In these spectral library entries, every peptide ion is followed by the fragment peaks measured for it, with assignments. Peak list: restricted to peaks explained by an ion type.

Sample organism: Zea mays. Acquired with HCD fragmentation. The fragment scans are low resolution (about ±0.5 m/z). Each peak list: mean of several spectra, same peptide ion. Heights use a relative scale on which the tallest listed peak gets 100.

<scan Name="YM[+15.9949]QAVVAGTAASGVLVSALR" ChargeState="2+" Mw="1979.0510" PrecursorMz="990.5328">
<mz>175.2 311.2 359.2 428.4 439.3 446.3 447.3 510.3 545.4 581.3 609.4 658.5 680.5 814.6 901.7 972.6 973.7 1043.7 1044.7 1144.8 1195.6 1201.8 1202.8 1272.8 1273.8 1353.9 1371.9 1372.9 1452.9 1471.0 1472.0 1542.0</mz>
<intensity>18 22 11 17 29 49 18 45 18 14 25 10 10 17 20 28 15 32 12 16 13 96 33 100 43 12 95 43 10 33 18 11</intensity>
<ann>"y1" "b2" "y3" "y4-18" "b3" "y4" "y4 isotope" "b4" "y5" "a5" "b5" "y6" "a6" "y8" "y9" "y10" "y10 isotope" "y11" "y11 isotope" "y12" "a13" "y13" "y13 isotope" "y14" "y14 isotope" "y15-18" "y15" "y15 isotope" "y16-18" "y16" "y16 isotope" "y17"</ann>
</scan>
Confidence: 99%